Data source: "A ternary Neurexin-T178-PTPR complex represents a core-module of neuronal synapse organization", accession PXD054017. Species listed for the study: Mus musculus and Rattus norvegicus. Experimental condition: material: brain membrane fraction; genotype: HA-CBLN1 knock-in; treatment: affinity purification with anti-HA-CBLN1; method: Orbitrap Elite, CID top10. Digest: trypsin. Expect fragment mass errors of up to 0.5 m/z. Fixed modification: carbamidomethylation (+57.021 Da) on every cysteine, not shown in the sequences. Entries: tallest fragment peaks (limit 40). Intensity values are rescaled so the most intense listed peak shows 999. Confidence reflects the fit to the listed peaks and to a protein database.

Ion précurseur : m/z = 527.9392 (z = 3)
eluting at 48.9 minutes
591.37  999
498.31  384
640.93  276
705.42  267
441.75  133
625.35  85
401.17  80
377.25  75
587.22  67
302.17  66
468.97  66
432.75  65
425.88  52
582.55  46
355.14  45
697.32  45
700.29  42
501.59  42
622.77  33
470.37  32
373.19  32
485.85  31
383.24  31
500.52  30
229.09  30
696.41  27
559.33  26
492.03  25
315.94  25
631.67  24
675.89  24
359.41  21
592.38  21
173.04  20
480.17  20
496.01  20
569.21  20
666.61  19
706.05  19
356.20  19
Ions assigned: {"625.35": "y6+", "377.25": "y7++", "441.75": "y8++", "498.31": "y9++", "591.37": "y10++", "640.93": "y11++", "705.42": "y12++", "173.04": "b2+", "302.17": "b3+", "401.17": "b4+", "587.22": "b5+", "700.29": "b6+", "675.89": "b12++", "383.24": "b4-H2O+", "569.21": "b5-H2O+"}
Peptide call: GDEVWIEKD[-18.0106]PAKGR (80%) / something else (20%)
Precursor neutral mass: 1580.796 Da